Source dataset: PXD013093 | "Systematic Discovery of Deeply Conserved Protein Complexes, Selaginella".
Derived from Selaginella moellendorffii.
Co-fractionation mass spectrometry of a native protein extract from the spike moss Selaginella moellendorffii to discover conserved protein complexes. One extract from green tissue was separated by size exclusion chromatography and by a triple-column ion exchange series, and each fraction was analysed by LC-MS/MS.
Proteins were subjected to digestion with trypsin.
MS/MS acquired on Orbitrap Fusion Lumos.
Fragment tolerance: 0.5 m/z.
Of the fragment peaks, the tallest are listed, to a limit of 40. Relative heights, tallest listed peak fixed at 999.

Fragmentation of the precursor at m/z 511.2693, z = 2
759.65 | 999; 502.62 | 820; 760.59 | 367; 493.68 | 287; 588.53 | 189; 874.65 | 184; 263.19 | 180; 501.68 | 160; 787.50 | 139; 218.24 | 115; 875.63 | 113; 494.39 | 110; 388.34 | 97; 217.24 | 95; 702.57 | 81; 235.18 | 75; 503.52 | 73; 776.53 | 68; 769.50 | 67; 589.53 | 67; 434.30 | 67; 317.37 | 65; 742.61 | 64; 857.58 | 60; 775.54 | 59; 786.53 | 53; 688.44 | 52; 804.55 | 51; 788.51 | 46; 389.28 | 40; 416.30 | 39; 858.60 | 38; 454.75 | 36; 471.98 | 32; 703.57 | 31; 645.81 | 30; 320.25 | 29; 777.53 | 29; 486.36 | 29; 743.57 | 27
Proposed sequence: FDGNSLAVAK
P(correct): 99%
PTMs: none
Bond coverage: 8 of 9
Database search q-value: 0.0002
Precursor neutral mass: 1020.524 Da
Residues the ladder does not order: A9-K10
Marked peaks: 218.24 (y2); 235.18 (a2); 263.19 (b2); 317.37 (y3); 320.25 (b3); 388.34 (y4); 416.30 (b4-H2O); 434.30 (b4); 501.68 (y5); 502.62 (parent-H2O²⁺); 588.53 (y6); 589.53 (y6 13C); 688.44 (b7-NH3); 702.57 (y7); 703.57 (y7 13C); 742.61 (y8-NH3); 743.57 (y8-NH3 13C); 759.65 (y8); 760.59 (y8 13C); 776.53 (a8); 786.53 (b8-H2O); 787.50 (b8-NH3); 788.51 (b8-NH3 13C); 804.55 (b8); 874.65 (y9)